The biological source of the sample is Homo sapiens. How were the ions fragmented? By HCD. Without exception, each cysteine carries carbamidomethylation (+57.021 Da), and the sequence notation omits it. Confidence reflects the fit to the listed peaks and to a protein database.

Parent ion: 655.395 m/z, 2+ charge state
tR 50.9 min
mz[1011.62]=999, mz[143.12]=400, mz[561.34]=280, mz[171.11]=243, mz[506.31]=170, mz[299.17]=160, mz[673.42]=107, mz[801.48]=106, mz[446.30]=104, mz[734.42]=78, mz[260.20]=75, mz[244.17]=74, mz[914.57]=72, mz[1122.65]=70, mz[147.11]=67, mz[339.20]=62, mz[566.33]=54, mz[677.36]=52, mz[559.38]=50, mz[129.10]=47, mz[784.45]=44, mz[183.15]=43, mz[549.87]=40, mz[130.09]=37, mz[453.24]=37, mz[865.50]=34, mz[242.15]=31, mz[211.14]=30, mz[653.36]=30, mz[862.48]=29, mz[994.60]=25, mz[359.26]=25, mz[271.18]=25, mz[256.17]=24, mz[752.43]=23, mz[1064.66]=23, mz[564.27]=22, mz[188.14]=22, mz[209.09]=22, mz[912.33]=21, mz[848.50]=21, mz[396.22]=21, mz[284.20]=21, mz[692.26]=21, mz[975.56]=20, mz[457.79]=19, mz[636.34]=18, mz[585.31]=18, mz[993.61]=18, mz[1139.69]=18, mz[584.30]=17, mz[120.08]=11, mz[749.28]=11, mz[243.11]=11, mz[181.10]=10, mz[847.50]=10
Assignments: y1 at 147.11; y2 at 260.20; y3 at 359.26; y4 at 446.30; y5 at 559.38; y6 at 673.42; y7 at 801.48; y8 at 914.57; y8^2 at 457.79; y9 at 1011.62; y9^2 at 506.31; b2 at 171.11; b3 at 299.17; b4 at 396.22; y1-18 at 129.10; y1-17 at 130.09; y7-17 at 784.45; y9-18 at 993.61; y9-17 at 994.60; y10-17 at 1122.65; y10-18^2 at 561.34; a2 at 143.12; a3 at 271.18; int PL-28 at 183.15; int PL at 211.14; int IQ at 242.15; int QN at 243.11; int IQP at 339.20; int PLQN at 453.24; int PLQNL at 566.33; int PLQNLS at 653.36
Likeliest peptide: GIQPLQNLSVLK
Certainty: firm
Also possible: none in contention
Mods: none
Theoretical neutral mass: 1308.7765 Da
Protein: Maleylacetoacetate isomerase (GSTZ1, O43708)
Residues whose order the peaks leave open: G1-I2